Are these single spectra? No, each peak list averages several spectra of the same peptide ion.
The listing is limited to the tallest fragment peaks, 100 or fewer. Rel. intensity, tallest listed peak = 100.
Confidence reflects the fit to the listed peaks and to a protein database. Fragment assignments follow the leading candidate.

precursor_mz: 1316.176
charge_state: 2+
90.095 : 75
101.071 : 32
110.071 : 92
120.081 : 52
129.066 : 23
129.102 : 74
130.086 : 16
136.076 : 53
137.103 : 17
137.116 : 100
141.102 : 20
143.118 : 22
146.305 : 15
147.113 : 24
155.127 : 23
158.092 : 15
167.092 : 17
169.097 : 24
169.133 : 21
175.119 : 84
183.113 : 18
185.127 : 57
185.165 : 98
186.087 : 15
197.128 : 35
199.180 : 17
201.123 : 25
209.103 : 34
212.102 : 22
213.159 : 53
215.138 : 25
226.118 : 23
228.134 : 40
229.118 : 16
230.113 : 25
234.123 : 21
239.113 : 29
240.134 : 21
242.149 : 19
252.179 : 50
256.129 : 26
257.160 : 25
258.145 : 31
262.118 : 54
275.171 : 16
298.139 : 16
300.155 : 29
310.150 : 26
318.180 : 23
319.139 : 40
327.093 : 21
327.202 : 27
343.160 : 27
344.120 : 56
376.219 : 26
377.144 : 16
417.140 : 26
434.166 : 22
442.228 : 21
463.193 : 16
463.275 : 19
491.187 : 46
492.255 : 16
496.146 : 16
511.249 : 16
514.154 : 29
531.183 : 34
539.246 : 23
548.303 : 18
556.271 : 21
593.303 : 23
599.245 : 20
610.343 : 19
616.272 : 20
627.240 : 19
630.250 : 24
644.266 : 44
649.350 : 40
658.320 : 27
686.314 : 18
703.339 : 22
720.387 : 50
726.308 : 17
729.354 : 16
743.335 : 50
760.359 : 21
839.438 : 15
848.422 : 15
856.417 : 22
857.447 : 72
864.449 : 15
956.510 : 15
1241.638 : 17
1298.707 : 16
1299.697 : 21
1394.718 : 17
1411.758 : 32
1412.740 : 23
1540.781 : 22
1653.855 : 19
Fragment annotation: 101.071 (imm. Q) | 110.071 (imm. H) | 120.081 (imm. F) | 129.102 (y1-H2O) | 130.086 (y1-NH3) | 147.113 (y1) | 185.165 (a2) | 213.159 (b2) | 257.160 (y2-H2O) | 258.145 (y2-NH3) | 275.171 (y2) | 300.155 (IEG internal) | 310.150 (HAT internal) | 318.180 (FGI internal) | 319.139 (NFG internal) | 327.202 (b3) | 343.160 (IND internal) | 344.120 (NDN internal) | 376.219 (y3) | 377.144 (DNF internal) | 434.166 (DNFG internal) | 442.228 (b4) | 491.187 (NDNF internal) | 539.246 (b5-NH3) | 548.303 (y5) | 556.271 (b5) | 649.350 (y6) | 686.314 (b6-NH3) | 703.339 (b6) | 720.387 (y7) | 743.335 (b7-NH3) | 760.359 (b7) | 839.438 (y8-H2O) | 856.417 (b8-NH3) | 857.447 (y8) | 956.510 (y9)
Proposed peptide: VINDNFGIIEGLM(cam)TTVHATTATQK
Probability correct: 95%
Modified residues: carbamidomethylation on M13 | Bond coverage: 14 of 23 | Protein match: Glyceraldehyde-3-phosphate dehydrogenase A (gapA, P0A9B2) | Organism: Escherichia coli

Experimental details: Sample species: Escherichia coli. Fragmentation = HCD.